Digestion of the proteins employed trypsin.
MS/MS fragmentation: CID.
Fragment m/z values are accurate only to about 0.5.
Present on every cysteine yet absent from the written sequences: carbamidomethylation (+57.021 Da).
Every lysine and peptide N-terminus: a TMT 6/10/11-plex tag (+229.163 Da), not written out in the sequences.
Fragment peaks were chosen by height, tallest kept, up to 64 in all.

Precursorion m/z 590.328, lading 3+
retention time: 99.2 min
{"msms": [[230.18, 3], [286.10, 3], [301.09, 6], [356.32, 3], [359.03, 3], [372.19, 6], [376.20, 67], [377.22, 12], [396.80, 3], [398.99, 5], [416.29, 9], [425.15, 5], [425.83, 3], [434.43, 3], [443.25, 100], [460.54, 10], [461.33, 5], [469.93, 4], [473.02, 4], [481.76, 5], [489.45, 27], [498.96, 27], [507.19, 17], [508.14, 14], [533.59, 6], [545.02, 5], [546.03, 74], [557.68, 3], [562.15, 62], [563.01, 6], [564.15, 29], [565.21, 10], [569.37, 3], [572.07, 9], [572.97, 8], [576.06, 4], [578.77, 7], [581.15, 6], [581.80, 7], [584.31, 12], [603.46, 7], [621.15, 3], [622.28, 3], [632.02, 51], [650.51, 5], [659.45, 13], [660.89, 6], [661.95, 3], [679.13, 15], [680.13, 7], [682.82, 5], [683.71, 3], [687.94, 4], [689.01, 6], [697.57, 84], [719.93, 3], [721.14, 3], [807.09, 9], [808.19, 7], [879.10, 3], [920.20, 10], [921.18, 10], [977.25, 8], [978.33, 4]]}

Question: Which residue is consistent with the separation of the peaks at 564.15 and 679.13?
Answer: The interval measures 114.98 and matches aspartate (D), residue mass 115.03.

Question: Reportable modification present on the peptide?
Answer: No.

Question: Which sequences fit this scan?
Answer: DYLWLGLDGMK
How sure: 99%

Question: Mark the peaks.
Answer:
697.57	b10++
546.03	b7++ or y3-H2O+
376.20	y1+
632.02	b9++
564.15	y3+
489.45	b6++
507.19	y2+
679.13	y4+
377.22	y1+ isotope
584.31	precursor-H2O+++
460.54	b5++
920.20	b5+
565.21	y3+ isotope
807.09	b4+
416.29	y6-H2O++
977.25	b6+
680.13	y4+ isotope
481.76	y7++
425.15	y6++
978.33	b6+ isotope
621.15	b3+

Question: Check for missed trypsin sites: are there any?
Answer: Count: 0.